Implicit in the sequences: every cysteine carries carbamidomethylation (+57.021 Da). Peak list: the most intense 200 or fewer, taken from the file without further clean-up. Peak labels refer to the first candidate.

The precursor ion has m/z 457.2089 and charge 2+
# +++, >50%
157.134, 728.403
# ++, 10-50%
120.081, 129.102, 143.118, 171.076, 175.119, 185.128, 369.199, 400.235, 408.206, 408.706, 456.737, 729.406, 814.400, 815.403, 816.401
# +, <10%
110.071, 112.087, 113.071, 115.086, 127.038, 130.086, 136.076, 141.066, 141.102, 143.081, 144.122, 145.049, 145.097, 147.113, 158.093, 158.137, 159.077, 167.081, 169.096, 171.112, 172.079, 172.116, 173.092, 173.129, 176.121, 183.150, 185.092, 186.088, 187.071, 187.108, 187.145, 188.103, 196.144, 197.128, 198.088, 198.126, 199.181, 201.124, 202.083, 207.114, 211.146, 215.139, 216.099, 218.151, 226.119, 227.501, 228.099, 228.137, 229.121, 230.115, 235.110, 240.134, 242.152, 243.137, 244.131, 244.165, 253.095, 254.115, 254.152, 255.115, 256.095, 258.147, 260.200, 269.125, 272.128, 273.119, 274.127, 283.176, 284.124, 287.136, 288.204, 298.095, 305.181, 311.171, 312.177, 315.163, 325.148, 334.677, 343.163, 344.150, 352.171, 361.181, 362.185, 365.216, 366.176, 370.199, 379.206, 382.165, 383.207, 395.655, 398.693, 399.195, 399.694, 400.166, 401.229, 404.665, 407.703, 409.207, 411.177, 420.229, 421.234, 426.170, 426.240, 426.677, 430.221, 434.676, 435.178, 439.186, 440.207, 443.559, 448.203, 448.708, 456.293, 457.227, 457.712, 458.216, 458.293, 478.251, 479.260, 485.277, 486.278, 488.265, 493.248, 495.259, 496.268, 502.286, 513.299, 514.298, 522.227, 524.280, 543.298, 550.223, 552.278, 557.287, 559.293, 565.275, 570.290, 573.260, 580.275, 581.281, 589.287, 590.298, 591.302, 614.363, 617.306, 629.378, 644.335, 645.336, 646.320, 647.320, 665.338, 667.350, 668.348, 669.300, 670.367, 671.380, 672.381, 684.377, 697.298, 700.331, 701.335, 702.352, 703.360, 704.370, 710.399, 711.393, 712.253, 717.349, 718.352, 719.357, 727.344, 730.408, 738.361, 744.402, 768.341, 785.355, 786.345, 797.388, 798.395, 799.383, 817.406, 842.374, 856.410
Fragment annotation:
- 147.113: y1 +K
- 218.151: y2 +A
- 305.181: y3 +S
- 493.248: y5 +GM
- 580.275: y6 +S
- 727.344: y7 +F
- 842.374: y8 +D
- 187.071: b2 +AD
- 129.102: y1-H2O
- 130.086: y1-NH3
- 201.124: y2-NH3
- 159.077: a2
- 448.203: p-H2O++
- 120.081: Imm-F
- 448.708: p-H2O++ M+1
- 581.281: y6 M+1
Candidate: ADFSGMSAK - 90%
Mods: none | Elemental formula: C38H60N10O14S | Calculated monoisotopic mass: 912.4011 Da | Explained intensity: 8% | Backbone bonds with an ion: 7 of 8 | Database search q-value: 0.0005 | Observed mass: 912.403 Da

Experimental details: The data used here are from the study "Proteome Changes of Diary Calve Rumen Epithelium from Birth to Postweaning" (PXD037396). The sample comes from Bos taurus. Sample details: strain: Holstein; material: rumen epithelium. Enzymatic digestion was performed using trypsin. Note that the data were acquired on Q Exactive HF with HCD fragmentation.